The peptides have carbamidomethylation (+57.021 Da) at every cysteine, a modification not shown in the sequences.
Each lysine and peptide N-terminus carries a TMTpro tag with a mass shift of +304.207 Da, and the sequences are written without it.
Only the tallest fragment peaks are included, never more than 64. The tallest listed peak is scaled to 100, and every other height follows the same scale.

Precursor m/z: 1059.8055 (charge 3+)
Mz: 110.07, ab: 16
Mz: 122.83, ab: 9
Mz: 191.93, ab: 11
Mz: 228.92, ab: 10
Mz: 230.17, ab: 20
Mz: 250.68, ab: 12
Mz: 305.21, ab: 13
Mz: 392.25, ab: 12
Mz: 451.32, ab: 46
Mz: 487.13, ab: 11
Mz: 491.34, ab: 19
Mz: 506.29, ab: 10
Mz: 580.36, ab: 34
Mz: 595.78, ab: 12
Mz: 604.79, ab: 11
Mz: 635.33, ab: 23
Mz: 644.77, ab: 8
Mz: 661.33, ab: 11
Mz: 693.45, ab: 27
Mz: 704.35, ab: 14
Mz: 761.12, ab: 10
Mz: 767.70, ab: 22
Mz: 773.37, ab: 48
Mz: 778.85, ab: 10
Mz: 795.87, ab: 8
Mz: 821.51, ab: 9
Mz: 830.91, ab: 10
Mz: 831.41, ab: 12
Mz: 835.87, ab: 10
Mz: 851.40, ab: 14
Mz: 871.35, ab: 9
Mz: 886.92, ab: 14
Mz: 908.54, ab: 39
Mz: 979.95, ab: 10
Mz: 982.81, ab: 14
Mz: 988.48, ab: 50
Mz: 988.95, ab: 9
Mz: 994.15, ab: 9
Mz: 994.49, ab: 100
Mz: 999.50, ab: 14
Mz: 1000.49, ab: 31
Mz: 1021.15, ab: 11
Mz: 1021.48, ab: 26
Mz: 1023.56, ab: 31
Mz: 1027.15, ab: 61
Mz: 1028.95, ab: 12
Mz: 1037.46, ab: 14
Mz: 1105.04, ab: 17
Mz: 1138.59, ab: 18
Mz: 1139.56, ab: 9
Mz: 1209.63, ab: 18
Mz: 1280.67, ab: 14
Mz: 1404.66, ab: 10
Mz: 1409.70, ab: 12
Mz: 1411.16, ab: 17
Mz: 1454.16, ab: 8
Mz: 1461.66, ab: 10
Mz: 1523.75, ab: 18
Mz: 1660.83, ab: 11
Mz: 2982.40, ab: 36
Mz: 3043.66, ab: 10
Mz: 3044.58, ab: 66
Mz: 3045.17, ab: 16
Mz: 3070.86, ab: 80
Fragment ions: 110.07 (immonium H); 305.21 (intact tag); 392.25 (b1); 451.32 (y1); 506.29 (b2); 580.36 (y2); 635.33 (b3); 693.45 (y3); 704.35 (b4-H3PO4); 778.85 (b11-H3PO4^2+); 821.51 (y4); 830.91 (y12^2+); 831.41 (y12^2+ isotope); 835.87 (b12-H3PO4^2+); 871.35 (b5-H3PO4); 908.54 (y5); 999.50 (y15^2+); 1023.56 (y6); 1027.15 (prec-H3PO4^3+); 1028.95 (b16-H3PO4^2+); 1105.04 (y17^2+); 1138.59 (y7); 1139.56 (y18-H3PO4^2+); 1209.63 (y8); 1280.67 (y9); 1409.70 (y10); 1523.75 (y11); 1660.83 (y12)
Likeliest peptide: SNES[Phospho]S[Phospho]PNHSLHNEAADDSQLEK, almost certain, 99%
Mods: phosphorylation on S4 and phosphorylation on S5 | Calculated monoisotopic mass: 3176.3946 Da | Matched intensity: 41% | Bond coverage: 17 of 21 | Precursor neutral mass: 3176.395 Da | Order taken from the database: P6-N7, H8-L10

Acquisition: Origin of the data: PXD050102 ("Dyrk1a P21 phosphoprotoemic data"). The analysed material came from Mus musculus. Recorded for this sample: material: whole brain; time: postnatal day 21; extract: phosphopeptide immunoaffinity enrichment. Enzyme used for proteolysis: trypsin. MS/MS on Orbitrap Fusion, fragmentation by HCD.